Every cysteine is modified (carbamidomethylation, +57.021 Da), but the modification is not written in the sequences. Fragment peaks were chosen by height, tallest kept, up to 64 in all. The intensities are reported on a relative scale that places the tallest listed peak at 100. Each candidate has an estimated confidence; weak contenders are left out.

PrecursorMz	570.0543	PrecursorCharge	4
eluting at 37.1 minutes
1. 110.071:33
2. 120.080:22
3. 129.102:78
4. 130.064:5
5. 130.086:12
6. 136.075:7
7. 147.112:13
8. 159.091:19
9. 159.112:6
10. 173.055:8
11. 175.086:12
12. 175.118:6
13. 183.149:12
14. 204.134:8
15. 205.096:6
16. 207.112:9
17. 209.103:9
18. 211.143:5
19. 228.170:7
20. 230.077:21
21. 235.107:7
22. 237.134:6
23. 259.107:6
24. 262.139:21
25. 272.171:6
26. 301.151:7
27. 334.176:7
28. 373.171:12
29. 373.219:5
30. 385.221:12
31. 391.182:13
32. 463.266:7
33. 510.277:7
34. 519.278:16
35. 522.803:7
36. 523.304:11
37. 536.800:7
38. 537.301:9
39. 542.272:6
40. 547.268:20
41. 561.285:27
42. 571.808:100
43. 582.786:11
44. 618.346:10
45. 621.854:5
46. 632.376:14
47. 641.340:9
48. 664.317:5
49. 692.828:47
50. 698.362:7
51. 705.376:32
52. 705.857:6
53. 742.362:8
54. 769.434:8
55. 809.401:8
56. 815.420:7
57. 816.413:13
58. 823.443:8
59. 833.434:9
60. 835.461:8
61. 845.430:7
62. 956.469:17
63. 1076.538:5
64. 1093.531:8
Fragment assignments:
147.11 → y1 +K
262.14 → y2 +D
391.18 → y3 +E
519.28 → y4 +K
618.35 → y5 +V
705.38 → y6 +S
833.43 → y7 +Q
228.17 → b2 +KV
632.38 → b6
769.43 → b7 +H
385.22 → b7^2
463.27 → b9^2 +VG
536.80 → b10^2 +F
621.85 → b12^2 +LG
129.10 → y1-H2O
130.09 → y1-NH3
373.17 → y3-H2O
815.42 → y7-H2O
816.41 → y7-NH3
211.14 → b2-NH3
272.17 → b5-H2O^2
334.18 → VSF internal
110.07 → imm H
120.08 → imm F
159.09 → imm W
537.30 → b10^2 M+1
Leading candidate: KVSFVAHVGFLGW[+15.9949]QSVKEDK (70%)

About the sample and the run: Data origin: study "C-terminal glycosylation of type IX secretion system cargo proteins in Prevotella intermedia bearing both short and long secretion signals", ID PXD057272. Origin (species): Prevotella intermedia ATCC 25611 = DSM 20706. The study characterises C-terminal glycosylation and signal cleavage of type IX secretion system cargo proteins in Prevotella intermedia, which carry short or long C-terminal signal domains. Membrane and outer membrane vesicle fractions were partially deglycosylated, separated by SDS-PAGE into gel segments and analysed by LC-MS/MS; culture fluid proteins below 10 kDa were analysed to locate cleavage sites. Proteins were cut into peptides with trypsin. Spectra from Orbitrap Fusion Lumos.